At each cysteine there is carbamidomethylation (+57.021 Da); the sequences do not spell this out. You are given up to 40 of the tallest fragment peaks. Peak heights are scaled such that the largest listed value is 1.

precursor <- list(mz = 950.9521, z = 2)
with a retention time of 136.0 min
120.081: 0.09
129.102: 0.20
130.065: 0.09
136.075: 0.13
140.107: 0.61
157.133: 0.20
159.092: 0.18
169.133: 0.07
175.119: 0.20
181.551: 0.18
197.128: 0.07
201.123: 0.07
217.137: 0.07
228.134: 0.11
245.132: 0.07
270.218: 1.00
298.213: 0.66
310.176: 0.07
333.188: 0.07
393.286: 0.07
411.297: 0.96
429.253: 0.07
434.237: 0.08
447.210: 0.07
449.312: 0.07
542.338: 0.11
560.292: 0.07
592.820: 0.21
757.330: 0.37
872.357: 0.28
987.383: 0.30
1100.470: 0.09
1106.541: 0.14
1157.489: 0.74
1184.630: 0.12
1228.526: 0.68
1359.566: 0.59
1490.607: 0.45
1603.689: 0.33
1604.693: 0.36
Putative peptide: K[+56.0262]LLMMAGIDDCYTSAR
P(correct): 80%
Not ruled out: [+56.0262]-KLLMMAGIDDCYTSAR, 5%
From protein: Small ribosomal subunit protein uS5 (RPS2, P15880); Species: Homo sapiens; Neutral mass: 1899.890 Da
Annotation (first sequence): immonium Y at 136.08, a1 at 157.13, y1 at 175.12, internal LM-CO at 217.14, internal LM at 245.13, a2 at 270.22, b2 at 298.21, y3 at 333.19, b3-H2O at 393.29, b3 at 411.30, y4 at 434.24, internal LMMA at 447.21, b4 at 542.34, y6 at 757.33, y7 at 872.36, y8 at 987.38, y9 at 1100.47, y10 at 1157.49, y11 at 1228.53, y12 at 1359.57, y13 at 1490.61, y14 at 1603.69, y14 isotope at 1604.69

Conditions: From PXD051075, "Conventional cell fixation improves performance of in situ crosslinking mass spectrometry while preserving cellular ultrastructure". The study covers Escherichia coli and Homo sapiens. Conditions of this sample: strain: A549; material: cells; treatment: no fixation; dose: 1 mM labeling reagent; time: 30 min labeling; medium: Ham's F-12K with 10% FBS. Proteins were cut into peptides with trypsin. Recorded with HCD fragmentation (instrument: Orbitrap Eclipse).